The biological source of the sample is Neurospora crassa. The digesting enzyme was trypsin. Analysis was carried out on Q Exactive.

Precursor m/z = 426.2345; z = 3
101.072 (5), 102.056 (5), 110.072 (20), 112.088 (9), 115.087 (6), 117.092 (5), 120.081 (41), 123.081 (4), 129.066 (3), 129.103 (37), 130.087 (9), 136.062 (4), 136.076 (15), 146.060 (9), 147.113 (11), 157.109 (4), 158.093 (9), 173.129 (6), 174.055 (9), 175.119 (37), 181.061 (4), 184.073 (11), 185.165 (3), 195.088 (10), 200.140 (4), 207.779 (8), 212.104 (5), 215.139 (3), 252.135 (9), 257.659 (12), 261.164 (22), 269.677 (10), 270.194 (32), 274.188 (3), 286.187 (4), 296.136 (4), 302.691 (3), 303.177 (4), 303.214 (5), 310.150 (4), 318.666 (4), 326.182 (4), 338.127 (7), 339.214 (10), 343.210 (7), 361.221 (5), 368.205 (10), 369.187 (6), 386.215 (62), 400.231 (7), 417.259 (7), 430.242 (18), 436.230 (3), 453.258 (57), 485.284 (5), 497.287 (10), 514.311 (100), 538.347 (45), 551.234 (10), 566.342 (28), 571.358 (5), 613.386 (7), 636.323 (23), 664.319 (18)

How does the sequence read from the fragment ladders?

Precursor at m/z 426.2345 and 3+, hence neutral mass 1275.682 Da.

y series | from C-terminus | start H2O + H+ (19.018):
y1 147.113: +128.095 = K
y2 303.214: +156.101 = R
y3 417.259: +114.045 = N
y4 514.311: +97.052 = P
y5 613.386: +99.075 = V
Last y ion to MH+: 663.30 = a gap (residues unknown)

b ladder as read from the N-terminus, with a proton (1.007) as the base:
b2 270.194: +269.187 = maybe L/I + R; order not shown
b ion 551.234: +281.040 = a gap (residues unknown)
b ion 664.319: +113.085 = L/I

These singly charged ions give only part of the sequence: {269.187}{281.040}LVPNRK. I and L are not distinguished.

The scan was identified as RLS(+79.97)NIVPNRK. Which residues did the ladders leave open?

- RL: calculated 269.185, observed 269.187
- S(+79.97)N: calculated 281.041, observed 281.040
Peptide mass: 1275.681 Da (calculated).

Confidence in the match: 0.99
Fragment annotation: R-NH3 immonium = 112.088, y1-H2O = 129.103, y1-NH3 = 130.087, y1 = 147.113, y4²⁺ = 257.659, b2 = 270.194, y2-NH3 = 286.187, y2 = 303.214, b3-H3PO4 = 339.214, internal PNR = 368.205, y3-NH3 = 400.231, y3 = 417.259, b4-H3PO4 = 453.258, y4-NH3 = 497.287, y4 = 514.311, b4 = 551.234, b5-H3PO4 = 566.342, y5 = 613.386, a5 = 636.323, b5 = 664.319